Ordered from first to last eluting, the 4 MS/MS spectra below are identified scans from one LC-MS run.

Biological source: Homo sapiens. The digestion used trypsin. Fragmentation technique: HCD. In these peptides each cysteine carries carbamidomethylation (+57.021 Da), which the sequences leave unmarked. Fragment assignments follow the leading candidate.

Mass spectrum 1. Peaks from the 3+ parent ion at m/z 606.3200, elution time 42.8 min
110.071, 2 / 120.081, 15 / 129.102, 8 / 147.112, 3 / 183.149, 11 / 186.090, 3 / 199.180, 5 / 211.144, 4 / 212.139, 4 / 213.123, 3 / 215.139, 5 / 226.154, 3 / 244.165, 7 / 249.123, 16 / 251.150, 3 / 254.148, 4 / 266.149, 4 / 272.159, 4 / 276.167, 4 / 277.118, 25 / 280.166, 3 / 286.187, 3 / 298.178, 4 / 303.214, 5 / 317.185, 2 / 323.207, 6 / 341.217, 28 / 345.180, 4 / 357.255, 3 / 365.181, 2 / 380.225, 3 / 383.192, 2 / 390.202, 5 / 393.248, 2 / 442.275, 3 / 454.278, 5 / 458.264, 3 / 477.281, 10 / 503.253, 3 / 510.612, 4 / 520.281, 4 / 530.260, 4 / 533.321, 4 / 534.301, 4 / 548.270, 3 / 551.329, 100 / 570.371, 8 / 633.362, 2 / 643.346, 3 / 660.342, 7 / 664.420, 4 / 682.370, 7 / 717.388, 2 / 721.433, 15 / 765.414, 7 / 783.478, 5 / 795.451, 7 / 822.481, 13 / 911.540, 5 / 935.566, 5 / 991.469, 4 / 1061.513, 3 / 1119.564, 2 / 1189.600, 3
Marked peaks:
147.112  y1 +K
244.165  y2 +P
341.217  y3 +P
991.469  y8
1119.564  y9 +K
660.342  y11++ +SI
765.414  y13++ +PL
510.612  y13+++
129.102  y1-H2O
226.154  y2-H2O
323.207  y3-H2O
Hits:
1) (+43.01)-MLPLSIKDDEYKPPK | 0.90
Precursor error: -3.2 ppm
Share of listed intensity explained: 17%
Cleavages seen: 7 of 14
Order not fixed by the main ion series: M1-L2, P3-L4, S5-I6, D8-K12

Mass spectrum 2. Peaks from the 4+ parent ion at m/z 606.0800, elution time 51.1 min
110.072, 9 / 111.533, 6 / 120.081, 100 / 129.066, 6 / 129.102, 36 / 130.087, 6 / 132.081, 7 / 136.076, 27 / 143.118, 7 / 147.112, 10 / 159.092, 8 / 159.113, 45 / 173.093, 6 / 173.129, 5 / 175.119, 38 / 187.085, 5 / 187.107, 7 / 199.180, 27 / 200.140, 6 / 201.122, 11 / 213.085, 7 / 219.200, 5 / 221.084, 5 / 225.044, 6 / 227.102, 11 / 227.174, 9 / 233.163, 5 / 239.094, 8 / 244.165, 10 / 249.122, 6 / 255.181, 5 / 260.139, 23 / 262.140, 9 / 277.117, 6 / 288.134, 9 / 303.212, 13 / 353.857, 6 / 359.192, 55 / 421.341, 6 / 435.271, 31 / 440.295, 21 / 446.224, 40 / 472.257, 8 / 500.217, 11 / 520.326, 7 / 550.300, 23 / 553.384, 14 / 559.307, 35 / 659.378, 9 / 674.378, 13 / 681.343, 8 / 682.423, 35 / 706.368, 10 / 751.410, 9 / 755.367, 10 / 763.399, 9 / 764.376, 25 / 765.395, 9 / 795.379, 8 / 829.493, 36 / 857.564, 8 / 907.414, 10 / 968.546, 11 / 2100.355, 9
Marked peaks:
147.112  y1 +K
262.140  y2 +D
359.192  y3 +P
446.224  y4 +S
559.307  y5 +L
706.368  y6 +F
763.399  y7 +G
440.295  b4
553.384  b5 +I
682.423  b6 +E
829.493  b7 +F
659.378  b11++
129.102  y1-H2O
130.087  y1-NH3
520.326  b9-NH3++
120.081  imm F
Hits:
1) GRLIIEFKVNFPENGFLSPDK as its M+1 isotope | 0.90
Share of listed intensity explained: 44%
Cleavages seen: 12 of 20
Order not fixed by the main ion series: G1-I4, K8-F11, P12-N14

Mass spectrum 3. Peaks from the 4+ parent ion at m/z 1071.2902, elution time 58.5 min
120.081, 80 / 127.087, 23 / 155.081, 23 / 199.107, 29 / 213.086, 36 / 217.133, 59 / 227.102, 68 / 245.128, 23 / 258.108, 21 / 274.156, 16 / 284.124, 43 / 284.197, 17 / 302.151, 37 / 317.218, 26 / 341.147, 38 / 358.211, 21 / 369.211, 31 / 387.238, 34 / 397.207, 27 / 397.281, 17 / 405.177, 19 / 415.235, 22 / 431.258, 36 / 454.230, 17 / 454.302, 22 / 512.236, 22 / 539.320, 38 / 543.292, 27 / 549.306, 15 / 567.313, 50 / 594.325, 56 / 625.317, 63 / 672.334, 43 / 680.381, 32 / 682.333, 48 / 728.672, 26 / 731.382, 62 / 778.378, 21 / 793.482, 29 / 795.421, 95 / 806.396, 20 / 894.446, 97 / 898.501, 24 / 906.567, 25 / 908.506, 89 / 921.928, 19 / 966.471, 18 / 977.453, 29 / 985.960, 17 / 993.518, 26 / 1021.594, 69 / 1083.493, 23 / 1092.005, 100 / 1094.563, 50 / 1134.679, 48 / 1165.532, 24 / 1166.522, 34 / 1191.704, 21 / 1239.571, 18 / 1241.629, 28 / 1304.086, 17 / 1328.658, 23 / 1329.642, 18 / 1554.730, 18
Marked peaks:
317.218  y3 +GLK
431.258  y4 +N
594.325  y5 +Y
731.382  y6 +H
894.446  y7 +Y
993.518  y8 +V
1094.563  y9 +T
1241.629  y10 +F
1328.658  y11 +S
1554.730  y13 +PE
806.396  y14++ +G
921.928  y17++ +GSS
985.960  y18++ +Q
1092.005  y20++ +PD
1165.532  y21++ +F
512.236  b5
625.317  b6 +L
682.333  b7 +G
795.421  b8 +I
908.506  b9 +I
1021.594  b10 +L
1134.679  b11 +L
1191.704  b12 +G
977.453  y18-NH3++
1083.493  y20-NH3++
127.087  int(GP-CO)
155.081  int(GP)
199.107  int(PE-CO)
213.086  int(DP)
217.133  int(PF-CO)
227.102  int(PE)
245.128  int(PF)
258.108  int(QE)
284.124  int(PEG)
284.197  int(LGI)
302.151  int(GPF)
341.147  int(PDQ)
358.211  int(PFL)
397.207  int(PEGL)
397.281  int(LGII)
405.177  int(QEF)
415.235  int(LGPF)
454.230  int(PEGLG)
567.313  int(PEGLGI)
120.081  imm F
Hits:
1) LDPEGLGIILLGPFLQEFFPDQGSSGPESFTVYHYNGLK | 0.99
Precursor error: +0.2 ppm
Share of listed intensity explained: 79%
Cleavages seen: 23 of 38
Order not fixed by the main ion series: L1-G5, P13-F18, P20-D21, G23-S25, P27-E28, G37-K39

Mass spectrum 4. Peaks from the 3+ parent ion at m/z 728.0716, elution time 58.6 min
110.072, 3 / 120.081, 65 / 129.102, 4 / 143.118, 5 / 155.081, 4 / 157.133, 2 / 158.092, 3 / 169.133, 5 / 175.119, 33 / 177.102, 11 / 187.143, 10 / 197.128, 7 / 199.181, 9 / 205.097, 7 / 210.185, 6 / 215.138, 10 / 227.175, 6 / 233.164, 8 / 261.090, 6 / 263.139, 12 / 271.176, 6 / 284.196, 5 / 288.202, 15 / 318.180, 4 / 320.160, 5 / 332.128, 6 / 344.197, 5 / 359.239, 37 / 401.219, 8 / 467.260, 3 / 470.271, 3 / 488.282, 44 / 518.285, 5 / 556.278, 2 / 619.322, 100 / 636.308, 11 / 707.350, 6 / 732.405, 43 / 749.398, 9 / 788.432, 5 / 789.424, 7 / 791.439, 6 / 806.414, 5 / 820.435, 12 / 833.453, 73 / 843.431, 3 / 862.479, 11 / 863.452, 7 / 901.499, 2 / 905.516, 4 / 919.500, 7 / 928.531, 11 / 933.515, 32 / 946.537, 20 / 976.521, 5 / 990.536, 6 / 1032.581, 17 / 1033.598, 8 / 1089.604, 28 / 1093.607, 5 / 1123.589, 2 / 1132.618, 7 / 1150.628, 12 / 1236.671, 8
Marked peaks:
175.119  y1 +R
288.202  y2 +L
359.239  y3 +A
488.282  y4 +E
619.322  y5 +M
732.405  y6 +L
833.453  y7 +T
946.537  y8 +L
1093.607  y9 +F
1150.628  y10 +G
227.175  b2 +LL
284.196  b3 +G
791.439  b7
862.479  b8 +A
933.515  b9 +A
467.260  b9++
1032.581  b10 +V
1089.604  b11 +G
1236.671  b12 +F
158.092  y1-NH3
271.176  y2-NH3
470.271  y4-H2O
928.531  y8-H2O
1132.618  y10-H2O
199.181  a2
905.516  a9
177.102  int(GF-CO)
187.143  int(LT-CO)
197.128  int(LT-H2O)
205.097  int(GF)
215.138  int(LT)
261.090  int(ME)
318.180  int(GFL)
332.128  int(MEA)
110.072  imm H
120.081  imm F
Hits:
1) LLGIHEQAAVGFLTLMEALR | 0.99
Precursor error: -2.3 ppm
Share of listed intensity explained: 80%
Cleavages seen: 15 of 19
Order not fixed by the main ion series: I4-Q7